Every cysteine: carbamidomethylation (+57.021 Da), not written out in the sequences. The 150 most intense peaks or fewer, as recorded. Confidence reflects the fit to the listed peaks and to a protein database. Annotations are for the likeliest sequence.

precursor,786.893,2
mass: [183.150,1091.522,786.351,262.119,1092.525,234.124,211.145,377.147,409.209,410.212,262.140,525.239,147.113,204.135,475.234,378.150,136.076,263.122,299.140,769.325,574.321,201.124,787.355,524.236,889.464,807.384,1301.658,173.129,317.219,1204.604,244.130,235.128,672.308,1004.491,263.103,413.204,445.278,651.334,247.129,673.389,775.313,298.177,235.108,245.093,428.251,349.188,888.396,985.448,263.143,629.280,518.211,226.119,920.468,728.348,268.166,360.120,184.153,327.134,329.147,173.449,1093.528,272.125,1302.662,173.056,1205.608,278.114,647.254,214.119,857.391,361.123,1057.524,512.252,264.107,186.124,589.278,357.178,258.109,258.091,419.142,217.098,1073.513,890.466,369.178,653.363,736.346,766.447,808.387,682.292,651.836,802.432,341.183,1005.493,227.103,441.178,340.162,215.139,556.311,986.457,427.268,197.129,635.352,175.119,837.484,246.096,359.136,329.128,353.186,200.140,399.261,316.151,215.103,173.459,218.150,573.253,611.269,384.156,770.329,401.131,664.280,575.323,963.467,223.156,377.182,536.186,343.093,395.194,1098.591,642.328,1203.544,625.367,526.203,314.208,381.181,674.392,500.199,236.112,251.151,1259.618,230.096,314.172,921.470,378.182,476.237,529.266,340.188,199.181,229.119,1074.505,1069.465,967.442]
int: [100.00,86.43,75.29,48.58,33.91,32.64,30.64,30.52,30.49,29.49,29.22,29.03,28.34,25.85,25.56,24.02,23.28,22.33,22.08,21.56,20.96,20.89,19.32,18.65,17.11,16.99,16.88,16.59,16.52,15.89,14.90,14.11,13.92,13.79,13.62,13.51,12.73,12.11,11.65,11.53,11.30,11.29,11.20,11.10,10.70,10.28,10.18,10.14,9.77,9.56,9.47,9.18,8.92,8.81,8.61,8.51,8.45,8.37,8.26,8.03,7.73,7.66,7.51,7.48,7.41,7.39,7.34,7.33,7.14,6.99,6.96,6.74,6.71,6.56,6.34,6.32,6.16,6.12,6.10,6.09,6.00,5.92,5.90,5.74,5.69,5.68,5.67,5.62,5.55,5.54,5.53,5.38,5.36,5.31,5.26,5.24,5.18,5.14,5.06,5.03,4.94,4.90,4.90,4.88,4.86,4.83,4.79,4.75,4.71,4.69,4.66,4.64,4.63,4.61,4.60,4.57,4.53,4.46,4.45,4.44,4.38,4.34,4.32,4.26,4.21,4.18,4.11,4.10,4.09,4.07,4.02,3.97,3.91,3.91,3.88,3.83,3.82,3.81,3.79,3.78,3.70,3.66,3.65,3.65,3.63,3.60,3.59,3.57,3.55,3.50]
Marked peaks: y1 +K (147.113), y2 +G (204.135), y3 +I (317.219), y4 +Q (445.278), y5 +E (574.321), y6 +V (673.389), y7 +E (802.432), y8 +S (889.464), y9 +D (1004.491), y10 +S (1091.522), y11 +I (1204.604), y12 +P (1301.658), y12(2+) (651.334), b2 +N(+0.98)G (173.056), b3 +V (272.125), b4 +P (369.178), y2-H2O (186.124), y4-H2O (427.268), y4-NH3 (428.251), y5-H2O (556.311), y10-H2O (1073.513), y12-H2O(2+) (642.328), a3 (244.130), a4 (341.183), internal PIS (298.177), internal ISD (316.151), internal VEQ (357.178), internal PISD (413.204), internal SDSE (419.142), internal PISDSE (629.280), y5 13C (575.323), y12(2+) 13C (651.836), y6 13C (674.392), y8 13C (890.466), y9 13C (1005.493), y10 13C (1092.525), y10 13C2 (1093.528), y11 13C (1205.608), y12 13C (1302.662)
Candidates, best first: {"N(+0.98)GVPISDSEVEQIGK": 0.98}
Formula: C66H109N17O27
Share of listed intensity explained: 29%
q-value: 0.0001
Taxon: Fusobacterium nucleatum
Precursor neutral mass: 1571.771 Da

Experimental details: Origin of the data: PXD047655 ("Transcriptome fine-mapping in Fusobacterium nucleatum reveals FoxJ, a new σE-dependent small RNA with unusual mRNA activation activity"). The sample comes from Fusobacterium nucleatum subsp. nucleatum ATCC 23726. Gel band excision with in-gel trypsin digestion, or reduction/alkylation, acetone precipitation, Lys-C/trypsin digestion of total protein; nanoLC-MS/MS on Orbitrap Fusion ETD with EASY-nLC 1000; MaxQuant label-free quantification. Recorded for this sample: strain: ATCC 23726; material: cells; genome: NZ_CP028109.1. The protease used was trypsin. Precursors were fragmented using HCD; instrument: Orbitrap Fusion.